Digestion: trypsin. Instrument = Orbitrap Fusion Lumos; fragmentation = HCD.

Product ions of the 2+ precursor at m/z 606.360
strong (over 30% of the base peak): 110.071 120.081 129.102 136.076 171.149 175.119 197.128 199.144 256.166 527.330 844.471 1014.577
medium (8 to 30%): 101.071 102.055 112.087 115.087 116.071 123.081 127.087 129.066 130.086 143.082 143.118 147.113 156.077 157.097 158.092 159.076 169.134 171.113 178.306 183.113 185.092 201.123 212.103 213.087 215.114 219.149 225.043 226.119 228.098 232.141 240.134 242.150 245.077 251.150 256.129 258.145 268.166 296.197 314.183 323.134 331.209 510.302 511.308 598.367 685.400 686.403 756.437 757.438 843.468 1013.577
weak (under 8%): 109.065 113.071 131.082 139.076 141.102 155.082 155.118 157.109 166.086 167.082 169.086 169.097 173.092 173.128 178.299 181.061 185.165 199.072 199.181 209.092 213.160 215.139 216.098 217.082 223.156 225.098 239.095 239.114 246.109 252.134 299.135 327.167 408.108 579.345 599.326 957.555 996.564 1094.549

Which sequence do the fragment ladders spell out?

The neutral mass calculated from the precursor m/z 606.360 and charge 2+ is 1210.705 Da.

y-ion series, C-terminus onward, starting at 19.018 (water plus a proton):
y1 175.119: +156.101 = R
y2 232.141: +57.022 = G
y3 331.209: +99.068 = V
y5 527.330: +196.121 = tentatively P + V, order unknown
y6 598.367: +71.037 = A
y8 756.437: +158.070 = tentatively A + S, or G + T, order unknown
y9 843.468: +87.031 = S
y11 1013.577: +170.109 = tentatively A + V, or G + L/I, order unknown
MH+ exceeds the last y ion by 198.14, corresponding to a gap consistent with V + V

b series, N-terminal residue first, counted from a proton (1.007):
b2 199.144: +198.137 = a gap consistent with V + V
b3 256.166: +57.022 = G

Between the cleavages of b 256.166 and y 843.468, by the precursor mass: 113.09 = L/I

From these steps alone: {198.137}GLS{158.070}A{196.121}VGR. Leu and Ile weigh the same, so both are written L.

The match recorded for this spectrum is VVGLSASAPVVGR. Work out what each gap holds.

Gap 198.137 -> VV (198.137)
Gap 158.070 -> AS (158.069)
Gap 196.121 -> PV (196.121)
Calculated mass 1210.703 Da; observed 1210.705 Da.

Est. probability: 99%
Annotated peaks: {"175.119": "y1", "232.141": "y2", "331.209": "y3", "527.330": "y5", "598.367": "y6", "756.437": "y8", "843.468": "y9", "1013.577": "y11", "199.144": "b2", "256.166": "b3", "157.109": "y1-H2O", "158.092": "y1-NH3", "215.114": "y2-NH3", "314.183": "y3-NH3", "510.302": "y5-NH3", "171.149": "a2", "228.098": "int. SAS-H2O", "240.134": "int. GLS-H2O", "246.109": "int. SAS", "256.129": "int. SAP", "258.145": "int. GLS", "268.166": "int. APV", "296.197": "int. PVV", "327.167": "int. ASAP", "112.087": "imm. R-NH3"}